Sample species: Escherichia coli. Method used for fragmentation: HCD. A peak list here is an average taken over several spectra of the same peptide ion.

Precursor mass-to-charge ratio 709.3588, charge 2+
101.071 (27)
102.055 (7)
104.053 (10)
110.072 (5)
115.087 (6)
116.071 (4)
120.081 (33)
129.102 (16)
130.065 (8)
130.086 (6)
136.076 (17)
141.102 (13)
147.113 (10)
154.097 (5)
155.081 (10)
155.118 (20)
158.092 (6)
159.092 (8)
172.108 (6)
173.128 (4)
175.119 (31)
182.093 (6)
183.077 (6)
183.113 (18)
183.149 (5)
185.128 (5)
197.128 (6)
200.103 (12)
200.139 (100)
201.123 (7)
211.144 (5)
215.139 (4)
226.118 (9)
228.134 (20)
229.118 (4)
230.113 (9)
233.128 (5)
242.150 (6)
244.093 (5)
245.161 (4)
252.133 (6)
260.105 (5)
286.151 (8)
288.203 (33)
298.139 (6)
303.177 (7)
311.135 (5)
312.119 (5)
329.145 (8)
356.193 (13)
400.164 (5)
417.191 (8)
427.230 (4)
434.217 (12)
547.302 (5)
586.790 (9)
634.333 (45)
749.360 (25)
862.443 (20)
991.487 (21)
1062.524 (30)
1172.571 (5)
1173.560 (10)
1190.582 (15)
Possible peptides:
  NIQAEIDSIMQR, 99%
Modifications: none; Share of listed intensity explained: 64%; Cleavages seen: 10 of 11; Residues the ladder does not order: N1-I2
Assigned peaks: 101.07 [imm Q], 102.06 [imm E], 104.05 [imm M], 158.09 [y_1-NH3], 172.11 [internal-QA-CO], 173.13 [internal-SI-CO], 175.12 [y_1], 183.11 [internal-SI-H2O], 200.10 [internal-QA], 200.14 [a_2], 201.12 [internal-SI], 228.13 [b_2], 229.12 [internal-ID], 242.15 [internal-IQ], 260.11 [internal-MQ], 286.15 [y_2-NH3], 303.18 [y_2], 311.14 [internal-QAE-H2O], 329.15 [internal-QAE], 356.19 [b_3], 417.19 [y_3-NH3], 427.23 [b_4], 434.22 [y_3], 547.30 [y_4], 586.79 [y_10-H2O^2], 634.33 [y_5], 749.36 [y_6], 862.44 [y_7], 991.49 [y_8], 1062.52 [y_9], 1172.57 [y_10-H2O], 1173.56 [y_10-NH3], 1190.58 [y_10]